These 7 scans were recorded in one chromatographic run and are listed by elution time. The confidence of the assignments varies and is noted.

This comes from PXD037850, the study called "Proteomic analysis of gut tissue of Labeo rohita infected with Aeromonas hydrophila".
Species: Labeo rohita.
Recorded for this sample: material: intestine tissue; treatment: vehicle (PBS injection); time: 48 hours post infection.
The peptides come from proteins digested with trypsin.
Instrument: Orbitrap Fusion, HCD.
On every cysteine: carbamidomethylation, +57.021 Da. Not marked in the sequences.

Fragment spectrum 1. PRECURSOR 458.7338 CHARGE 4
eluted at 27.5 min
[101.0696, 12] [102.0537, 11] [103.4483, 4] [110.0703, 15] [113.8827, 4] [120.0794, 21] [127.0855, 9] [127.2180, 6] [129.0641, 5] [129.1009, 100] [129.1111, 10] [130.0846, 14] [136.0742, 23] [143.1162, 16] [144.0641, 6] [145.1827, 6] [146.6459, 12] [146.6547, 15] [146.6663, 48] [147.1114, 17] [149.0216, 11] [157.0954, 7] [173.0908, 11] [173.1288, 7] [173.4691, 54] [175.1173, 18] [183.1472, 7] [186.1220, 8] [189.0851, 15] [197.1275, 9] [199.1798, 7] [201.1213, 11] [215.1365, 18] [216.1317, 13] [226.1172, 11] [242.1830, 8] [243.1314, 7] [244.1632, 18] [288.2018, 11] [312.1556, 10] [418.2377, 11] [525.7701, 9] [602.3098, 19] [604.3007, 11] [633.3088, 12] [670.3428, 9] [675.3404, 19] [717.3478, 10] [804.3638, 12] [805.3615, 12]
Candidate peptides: no confident match

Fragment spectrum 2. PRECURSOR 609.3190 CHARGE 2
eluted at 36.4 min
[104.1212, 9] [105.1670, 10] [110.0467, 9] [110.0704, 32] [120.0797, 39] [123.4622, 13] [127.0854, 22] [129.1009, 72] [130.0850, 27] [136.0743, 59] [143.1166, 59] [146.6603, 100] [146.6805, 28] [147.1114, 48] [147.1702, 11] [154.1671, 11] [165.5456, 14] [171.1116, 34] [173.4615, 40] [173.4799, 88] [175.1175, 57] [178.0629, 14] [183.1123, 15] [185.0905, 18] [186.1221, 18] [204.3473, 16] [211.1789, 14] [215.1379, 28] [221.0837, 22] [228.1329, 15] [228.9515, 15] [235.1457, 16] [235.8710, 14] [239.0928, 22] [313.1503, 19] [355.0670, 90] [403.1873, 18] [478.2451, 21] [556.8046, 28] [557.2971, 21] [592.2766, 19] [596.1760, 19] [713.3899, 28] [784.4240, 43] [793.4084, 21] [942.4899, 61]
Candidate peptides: unknown

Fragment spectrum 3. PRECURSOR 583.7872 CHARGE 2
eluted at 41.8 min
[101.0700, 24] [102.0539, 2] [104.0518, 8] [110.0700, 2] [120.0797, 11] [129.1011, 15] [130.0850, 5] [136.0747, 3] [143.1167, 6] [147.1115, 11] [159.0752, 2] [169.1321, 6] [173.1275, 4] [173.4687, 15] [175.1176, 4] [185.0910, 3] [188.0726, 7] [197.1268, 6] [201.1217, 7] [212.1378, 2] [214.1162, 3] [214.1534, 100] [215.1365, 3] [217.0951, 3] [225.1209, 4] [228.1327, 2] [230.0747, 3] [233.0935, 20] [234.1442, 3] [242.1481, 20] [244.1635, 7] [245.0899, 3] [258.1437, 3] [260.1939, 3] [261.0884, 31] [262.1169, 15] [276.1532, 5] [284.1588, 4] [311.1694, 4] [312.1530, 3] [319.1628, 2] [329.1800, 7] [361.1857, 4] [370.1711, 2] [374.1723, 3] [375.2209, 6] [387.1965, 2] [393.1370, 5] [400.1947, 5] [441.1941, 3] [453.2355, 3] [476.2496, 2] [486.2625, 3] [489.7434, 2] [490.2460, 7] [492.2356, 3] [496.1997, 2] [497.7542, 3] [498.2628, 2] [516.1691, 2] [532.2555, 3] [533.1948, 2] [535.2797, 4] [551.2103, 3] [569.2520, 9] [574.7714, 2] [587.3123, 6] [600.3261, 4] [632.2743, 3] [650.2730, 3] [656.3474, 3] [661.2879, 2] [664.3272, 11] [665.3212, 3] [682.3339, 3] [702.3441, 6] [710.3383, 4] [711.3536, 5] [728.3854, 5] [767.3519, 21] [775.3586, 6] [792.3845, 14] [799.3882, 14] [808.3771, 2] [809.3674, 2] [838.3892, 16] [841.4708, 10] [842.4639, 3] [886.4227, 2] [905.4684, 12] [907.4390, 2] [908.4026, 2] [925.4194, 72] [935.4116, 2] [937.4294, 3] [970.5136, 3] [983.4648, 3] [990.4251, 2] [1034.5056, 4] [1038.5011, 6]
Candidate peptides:
  MEIQEM(ox)QLK with an M+1 precursor (prob. 0.80)
  another sequence or form (prob. 0.20)
What each peak is:
imm. Q 101.0700
imm. E 102.0539
imm. M 104.0518
y1-H2O 129.1011
y1-NH3 130.0850
y1 147.1115
a2 233.0935
y2 260.1939
b2 261.0884
b3 374.1723
y7++ 453.2355
y4 535.2797
p-NH3++ 574.7714
y5-CH4SO 600.3261
y5 664.3272
y6-CH4SO 728.3854
y6-NH3 775.3586
y6 792.3845
y7-CH4SO 841.4708
y7 905.4684
y8-CH4SO 970.5136
y8 1034.5056

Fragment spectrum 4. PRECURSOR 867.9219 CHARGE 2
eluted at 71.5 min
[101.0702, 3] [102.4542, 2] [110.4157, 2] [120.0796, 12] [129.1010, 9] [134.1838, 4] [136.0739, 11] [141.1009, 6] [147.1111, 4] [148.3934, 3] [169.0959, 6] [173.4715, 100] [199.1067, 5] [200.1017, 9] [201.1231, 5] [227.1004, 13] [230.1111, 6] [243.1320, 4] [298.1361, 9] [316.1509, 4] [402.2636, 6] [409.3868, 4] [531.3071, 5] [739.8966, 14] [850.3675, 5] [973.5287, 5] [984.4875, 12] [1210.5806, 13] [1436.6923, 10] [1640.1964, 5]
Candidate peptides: no reliable match

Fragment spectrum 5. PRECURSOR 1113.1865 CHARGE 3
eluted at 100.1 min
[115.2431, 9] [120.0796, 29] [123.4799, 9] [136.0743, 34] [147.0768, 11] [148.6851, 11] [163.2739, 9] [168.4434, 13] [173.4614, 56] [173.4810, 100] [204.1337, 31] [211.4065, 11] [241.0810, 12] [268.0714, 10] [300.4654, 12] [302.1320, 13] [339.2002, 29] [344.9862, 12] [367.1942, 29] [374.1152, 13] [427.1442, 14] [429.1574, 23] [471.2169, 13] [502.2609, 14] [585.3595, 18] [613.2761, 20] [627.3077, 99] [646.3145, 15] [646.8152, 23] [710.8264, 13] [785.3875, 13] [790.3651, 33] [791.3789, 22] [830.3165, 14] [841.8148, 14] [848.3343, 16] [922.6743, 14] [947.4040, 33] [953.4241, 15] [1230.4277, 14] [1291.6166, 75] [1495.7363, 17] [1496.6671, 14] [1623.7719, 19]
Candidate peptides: unassigned

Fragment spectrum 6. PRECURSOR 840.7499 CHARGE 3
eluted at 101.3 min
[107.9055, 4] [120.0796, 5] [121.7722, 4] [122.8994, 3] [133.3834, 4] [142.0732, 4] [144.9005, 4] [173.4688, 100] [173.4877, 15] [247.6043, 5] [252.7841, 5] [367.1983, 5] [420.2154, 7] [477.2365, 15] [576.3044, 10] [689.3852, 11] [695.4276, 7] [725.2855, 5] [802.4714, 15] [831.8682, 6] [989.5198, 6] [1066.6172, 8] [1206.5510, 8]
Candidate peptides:
  EALAAAEMSMDEIEQVILVGGSTR (prob. 0.60)
  another sequence or form (prob. 0.40)
What each peak is:
y4 420.2154
y5 477.2365
y6 576.3044
y7 689.3852
y8 802.4714

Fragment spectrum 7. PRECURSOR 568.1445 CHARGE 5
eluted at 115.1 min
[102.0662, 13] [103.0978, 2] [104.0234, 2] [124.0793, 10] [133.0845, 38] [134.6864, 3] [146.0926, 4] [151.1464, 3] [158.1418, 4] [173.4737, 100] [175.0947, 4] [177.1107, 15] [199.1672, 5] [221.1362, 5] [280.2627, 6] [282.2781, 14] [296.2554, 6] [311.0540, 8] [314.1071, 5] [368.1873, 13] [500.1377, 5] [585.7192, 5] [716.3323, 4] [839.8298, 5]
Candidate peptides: unassigned